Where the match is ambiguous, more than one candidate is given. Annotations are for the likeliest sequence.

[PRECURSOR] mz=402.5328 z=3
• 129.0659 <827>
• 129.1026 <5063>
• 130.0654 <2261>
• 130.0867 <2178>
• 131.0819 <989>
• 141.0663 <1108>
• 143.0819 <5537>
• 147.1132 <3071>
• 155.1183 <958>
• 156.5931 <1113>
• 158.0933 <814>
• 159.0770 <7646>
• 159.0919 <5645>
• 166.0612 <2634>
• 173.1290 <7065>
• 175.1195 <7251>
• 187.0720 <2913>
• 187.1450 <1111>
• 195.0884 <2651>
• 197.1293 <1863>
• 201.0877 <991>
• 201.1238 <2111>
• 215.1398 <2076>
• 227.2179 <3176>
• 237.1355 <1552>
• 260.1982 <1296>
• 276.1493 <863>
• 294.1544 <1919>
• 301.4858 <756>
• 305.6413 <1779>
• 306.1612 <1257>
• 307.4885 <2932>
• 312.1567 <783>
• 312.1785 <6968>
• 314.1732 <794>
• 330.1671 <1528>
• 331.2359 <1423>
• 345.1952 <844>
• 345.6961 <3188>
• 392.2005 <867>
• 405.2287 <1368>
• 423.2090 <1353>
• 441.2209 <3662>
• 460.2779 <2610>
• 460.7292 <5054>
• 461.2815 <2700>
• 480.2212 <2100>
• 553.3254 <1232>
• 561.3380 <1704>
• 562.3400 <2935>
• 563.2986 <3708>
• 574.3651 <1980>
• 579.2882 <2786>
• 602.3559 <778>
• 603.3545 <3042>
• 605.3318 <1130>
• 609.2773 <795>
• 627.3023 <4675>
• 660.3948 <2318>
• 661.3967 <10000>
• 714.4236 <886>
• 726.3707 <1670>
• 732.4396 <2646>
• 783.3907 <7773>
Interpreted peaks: 783.3907 (y6) | 159.0770 (a2) | 175.1195 (y1) | 312.1785 (y2) | 159.0919 (Imm-W) | 460.7292 (y7++) | 627.3023 (y4) | 441.2209 (y3) | 307.4885 (y7+++) | 187.0720 (b2) | 579.2882 (b6) | 480.2212 (b5) | 294.1544 (internal-VHG) | 305.6413 (y4-NH3++) | 726.3707 (y5) | 423.2090 (y3-H2O) | 156.5931 (y2++) | 392.2005 (y6++) | 158.0933 (y1-NH3)
Peptide matches:
1) DAVHGVWEHR 99%
Monoisotopic mass: 1204.5738 Da
Error: +2.3 ppm
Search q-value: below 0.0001
Organism: Danio rerio

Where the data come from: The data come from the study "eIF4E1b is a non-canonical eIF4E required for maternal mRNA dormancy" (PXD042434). The origin of the sample is Danio rerio. For digestion, trypsin was used. The spectra were recorded with HCD fragmentation.